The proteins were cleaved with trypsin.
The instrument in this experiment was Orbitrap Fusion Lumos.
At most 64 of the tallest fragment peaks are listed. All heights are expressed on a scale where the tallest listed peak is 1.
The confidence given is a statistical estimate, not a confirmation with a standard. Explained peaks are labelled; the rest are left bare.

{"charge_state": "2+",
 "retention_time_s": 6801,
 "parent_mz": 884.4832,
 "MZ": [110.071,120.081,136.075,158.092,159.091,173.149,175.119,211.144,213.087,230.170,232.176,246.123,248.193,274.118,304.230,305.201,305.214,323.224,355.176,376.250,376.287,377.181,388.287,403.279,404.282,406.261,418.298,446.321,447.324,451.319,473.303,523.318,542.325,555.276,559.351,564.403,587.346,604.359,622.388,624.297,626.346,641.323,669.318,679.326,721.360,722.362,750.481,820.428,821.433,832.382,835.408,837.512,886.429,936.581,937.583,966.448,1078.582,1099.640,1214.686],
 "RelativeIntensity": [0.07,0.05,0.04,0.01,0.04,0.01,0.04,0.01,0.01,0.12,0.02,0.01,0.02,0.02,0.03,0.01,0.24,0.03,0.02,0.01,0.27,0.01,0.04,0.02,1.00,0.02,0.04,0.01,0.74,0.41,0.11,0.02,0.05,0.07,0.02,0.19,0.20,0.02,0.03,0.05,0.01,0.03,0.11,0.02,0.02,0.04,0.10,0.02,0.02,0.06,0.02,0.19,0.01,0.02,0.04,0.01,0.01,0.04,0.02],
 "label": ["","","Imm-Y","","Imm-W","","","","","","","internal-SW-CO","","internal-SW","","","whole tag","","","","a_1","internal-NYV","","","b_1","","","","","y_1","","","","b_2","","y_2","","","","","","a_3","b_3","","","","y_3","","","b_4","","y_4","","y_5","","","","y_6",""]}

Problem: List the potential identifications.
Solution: [+304.2071]-VC[+47.9847]NYVSWIK[+304.2071]
ID confidence: 90%

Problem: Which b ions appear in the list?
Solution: b1, b2, b3 and b4.

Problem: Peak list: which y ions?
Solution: y1, y2, y3, y4, y5 and y6.

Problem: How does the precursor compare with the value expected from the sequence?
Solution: Calculation gives m/z 884.4834, hence an error of -0.2 ppm.

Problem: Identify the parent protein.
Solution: Serine protease 1 (PRSS1, P00760, Bos taurus), residues 232 to 240.